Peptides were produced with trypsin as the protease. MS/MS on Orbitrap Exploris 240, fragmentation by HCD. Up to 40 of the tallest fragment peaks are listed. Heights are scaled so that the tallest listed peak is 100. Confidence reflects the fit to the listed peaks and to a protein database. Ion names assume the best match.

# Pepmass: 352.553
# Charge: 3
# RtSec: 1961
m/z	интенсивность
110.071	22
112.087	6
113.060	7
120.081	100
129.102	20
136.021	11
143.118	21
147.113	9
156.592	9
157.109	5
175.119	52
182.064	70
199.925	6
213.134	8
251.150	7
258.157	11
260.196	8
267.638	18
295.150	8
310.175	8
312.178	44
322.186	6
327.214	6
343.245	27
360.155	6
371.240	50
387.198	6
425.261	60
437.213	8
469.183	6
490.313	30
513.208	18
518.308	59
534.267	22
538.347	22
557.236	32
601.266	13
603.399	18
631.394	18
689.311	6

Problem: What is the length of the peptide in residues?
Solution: Residue count: 8.

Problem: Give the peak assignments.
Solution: 175.12 = y(1), 312.18 = y(2), 156.59 = y(2)++, 425.26 = y(3), 213.13 = y(3)++, 538.35 = y(4), 258.16 = b(2), 371.24 = b(3), 518.31 = b(4), 631.39 = b(5), 157.11 = y(1)-H2O, 295.15 = y(2)-NH3, 343.25 = a(3), 490.31 = a(4), 603.40 = a(5), 251.15 = int(LH), 110.07 = imm(H), 112.09 = imm(R-NH3), 120.08 = imm(F)

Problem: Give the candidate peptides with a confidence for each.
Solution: RTIFLLHR [near certain, 99%]

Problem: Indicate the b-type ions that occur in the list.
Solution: b2, b3, b4 and b5.

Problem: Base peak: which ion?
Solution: The identity of the m/z 120.081 peak is imm(F): the immonium ion of phenylalanine.